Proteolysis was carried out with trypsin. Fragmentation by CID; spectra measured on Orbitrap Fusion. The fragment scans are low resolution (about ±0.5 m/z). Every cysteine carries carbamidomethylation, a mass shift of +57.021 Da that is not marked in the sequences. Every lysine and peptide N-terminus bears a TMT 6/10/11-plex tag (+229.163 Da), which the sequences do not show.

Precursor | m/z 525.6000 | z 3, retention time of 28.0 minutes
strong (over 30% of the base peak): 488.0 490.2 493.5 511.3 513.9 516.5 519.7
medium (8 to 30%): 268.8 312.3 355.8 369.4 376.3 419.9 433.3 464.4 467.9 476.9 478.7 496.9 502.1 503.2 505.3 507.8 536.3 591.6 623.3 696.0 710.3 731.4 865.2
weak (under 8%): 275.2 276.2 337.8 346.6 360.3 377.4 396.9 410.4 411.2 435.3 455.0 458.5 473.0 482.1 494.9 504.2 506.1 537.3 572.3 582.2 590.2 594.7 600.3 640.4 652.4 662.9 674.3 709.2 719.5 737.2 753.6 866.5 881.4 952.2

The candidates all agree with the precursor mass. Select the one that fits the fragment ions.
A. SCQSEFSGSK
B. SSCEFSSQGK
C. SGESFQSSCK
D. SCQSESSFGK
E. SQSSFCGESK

(C)
Matching b and y ions: 3 for A, 3 for B, 14 for C, 4 for D and 2 for E.

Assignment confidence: confident, 99%
Peak annotations:
- 511.3: b8-H2O++
- 493.5: y6++
- 519.7: parent-H2O+++
- 536.3: y2
- 476.9: b7++
- 376.3: y1
- 467.9: b7-H2O++
- 710.3: y4
- 433.3: b6++
- 355.8: y4++
- 623.3: y3
- 865.2: b6
- 312.3: y3++
- 419.9: y5++
- 268.8: y2++
- 369.4: b5++
- 737.2: b5
- 600.3: b9++
- 537.3: y2 isotope
- 590.2: b4
- 377.4: y1 isotope
- 572.3: b4-H2O